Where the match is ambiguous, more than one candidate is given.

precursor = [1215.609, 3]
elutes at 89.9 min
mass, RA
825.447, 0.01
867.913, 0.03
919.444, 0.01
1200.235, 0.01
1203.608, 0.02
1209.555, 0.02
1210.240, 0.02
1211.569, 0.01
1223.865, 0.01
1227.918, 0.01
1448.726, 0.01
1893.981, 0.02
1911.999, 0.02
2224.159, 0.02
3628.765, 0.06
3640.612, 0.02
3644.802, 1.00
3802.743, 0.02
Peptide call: RQPNISVM[Oxidation]QSPLVGVTSTPGTGQSM[Oxidation]FSPASIGQPR
Estimated confidence: low, 60%
Other possibilities: none
Observed mass: 3643.805 Da
Annotated peaks: 3644.802 (precursor); 1911.999 (b18); 2224.159 (b22); 1893.981 (b18-H2O); 825.447 (y8)

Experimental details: The sample is from Homo sapiens. The sample: material: esophageal biopsy. The protease here was trypsin. Spectra were acquired on timsTOF Pro 2.